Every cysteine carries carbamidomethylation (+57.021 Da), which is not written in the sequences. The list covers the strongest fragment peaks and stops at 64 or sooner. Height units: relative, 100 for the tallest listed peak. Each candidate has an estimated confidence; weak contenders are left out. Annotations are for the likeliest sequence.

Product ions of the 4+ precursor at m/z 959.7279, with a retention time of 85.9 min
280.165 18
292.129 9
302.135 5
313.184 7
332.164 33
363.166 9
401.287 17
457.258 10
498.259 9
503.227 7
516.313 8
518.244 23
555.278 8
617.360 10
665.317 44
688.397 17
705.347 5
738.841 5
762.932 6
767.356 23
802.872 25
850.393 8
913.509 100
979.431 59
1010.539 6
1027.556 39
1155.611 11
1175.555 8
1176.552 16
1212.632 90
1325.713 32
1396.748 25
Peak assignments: 401.287 y3+ +LIR | 516.313 y4+ +D | 617.360 y5+ +T | 688.397 y6+ +A | 913.509 y8+ +PQ | 457.258 y8++ | 1027.556 y9+ +N | 1155.611 y10+ +Q | 1212.632 y11+ +G | 1325.713 y12+ +I | 1396.748 y13+ +A | 332.164 b3+ +M[Oxidation]IA | 518.244 b4+ +W | 665.317 b5+ +F | 850.393 b8+ +GGA | 979.431 b9+ +E | 1175.555 b11+ +PV | 292.129 int YQ | 302.135 int TAE | 313.184 int QAI | 363.166 int AYQ | 555.278 int PVTAEG
Proposed sequence: M[Oxidation]IAWFGGAEPVTAEGAMALASAYQAIGQNPQATDLIR
Conf.: very likely
Alternative assignments: none in contention
PTMs: oxidation on M1 | Formula: C169H263N45O53S2 | Calculated monoisotopic mass: 3834.8709 Da | Precursor error: +3.0 ppm | Matched intensity: 82% | Bond coverage: 16 of 36 | Organism: Caulobacter vibrioides | Order not fixed by the main ion series: M1-A3, G6-A8, P10-V11, T12-Q24, P30-Q31, L35-R37

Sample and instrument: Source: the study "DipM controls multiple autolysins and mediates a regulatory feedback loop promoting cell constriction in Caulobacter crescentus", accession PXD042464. The sample derives from Caulobacter vibrioides. Sample details: strain: NA1000 derivative; material: cells; extract: anti-FLAG co-immunoprecipitation after formaldehyde crosslinking. The protein sample was treated with trypsin for digestion. The fragmentation method was HCD, and the measurements were made on Q Exactive Plus.